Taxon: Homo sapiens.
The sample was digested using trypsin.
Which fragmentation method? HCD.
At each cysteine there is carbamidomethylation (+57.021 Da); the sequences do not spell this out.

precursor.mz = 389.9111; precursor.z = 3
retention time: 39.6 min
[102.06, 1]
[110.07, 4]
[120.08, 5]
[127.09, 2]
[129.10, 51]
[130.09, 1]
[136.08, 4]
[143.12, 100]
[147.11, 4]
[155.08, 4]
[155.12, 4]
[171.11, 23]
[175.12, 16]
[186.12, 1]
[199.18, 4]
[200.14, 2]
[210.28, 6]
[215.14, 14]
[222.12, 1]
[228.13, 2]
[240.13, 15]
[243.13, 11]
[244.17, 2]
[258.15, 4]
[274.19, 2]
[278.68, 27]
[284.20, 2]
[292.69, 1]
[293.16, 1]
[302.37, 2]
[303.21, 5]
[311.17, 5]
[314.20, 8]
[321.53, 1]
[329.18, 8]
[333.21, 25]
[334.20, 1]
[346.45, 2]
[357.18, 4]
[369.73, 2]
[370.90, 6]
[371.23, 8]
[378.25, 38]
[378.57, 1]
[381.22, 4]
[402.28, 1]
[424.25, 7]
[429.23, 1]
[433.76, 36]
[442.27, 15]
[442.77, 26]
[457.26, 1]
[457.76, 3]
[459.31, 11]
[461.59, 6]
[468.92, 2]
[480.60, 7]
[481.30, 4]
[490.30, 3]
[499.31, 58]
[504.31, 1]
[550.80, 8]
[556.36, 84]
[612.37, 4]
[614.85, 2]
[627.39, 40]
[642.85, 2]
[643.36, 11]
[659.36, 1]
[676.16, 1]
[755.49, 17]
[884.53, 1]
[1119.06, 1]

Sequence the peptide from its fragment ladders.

With a charge of 3+, the precursor at m/z 389.9111 amounts to 1166.711 Da as a neutral molecule.

Stepping through the y ions from the C-terminus, beginning from water plus a proton (19.018):
y1 175.12: +156.10 = R
y2 303.21: +128.09 = K
y3 402.28: +99.07 = V
y4 459.31: +57.03 = G
y5 556.36: +97.05 = P
y6 627.39: +71.03 = A
y7 755.49: +128.10 = K
y8 884.53: +129.04 = E
The last y ion falls 283.19 short of MH+, which corresponds to an open gap

The b series is read from the N-terminus and starts from a proton (1.007):
b2 171.11: +170.10 = a gap consistent with A + V, or G + L/I
b3 284.20: +113.09 = L/I
b? 612.37: +328.17 = an open gap

So far the sequence reads {170.10}LEKAPGVKR, with masses in place of the unread parts. Mass does not tell L from I, so L stands for either.

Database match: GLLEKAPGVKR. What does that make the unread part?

Gap 170.10 -> GL (170.106)
Whole peptide: calculated 1166.714 Da, measured 1166.711.

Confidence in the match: 99%
Fragment matches: 143.12 a(2)+ | 556.36 y(5)+ | 499.31 y(9)++ | 627.39 y(6)+ | 378.25 y(7)++ | 433.76 y(8)-H2O++ | 278.68 y(5)++ | 442.77 y(8)++ | 333.21 y(9)+++ | 171.11 b(2)+ | 755.49 y(7)+ | 175.12 y(1)+ | 442.27 int LEKA | 240.13 int EK-H2O | 215.14 int LE-CO | 459.31 y(4)+ | 243.13 int LE | 329.18 int EKA | 314.20 y(6)++ | 424.25 b(9)-H2O++ | 370.90 y(10)+++ | 303.21 y(2)+ | 311.17 int EKA-H2O | 258.15 int EK | 155.08 int PG | 612.37 b(6)+ | 490.30 y(9)-H2O++ | 127.09 int PG-CO | 284.20 b(3)+ | 369.73 y(7)-NH3++ | 200.14 int KA | 102.06 imm. E | 884.53 y(8)+ | 402.28 y(3)+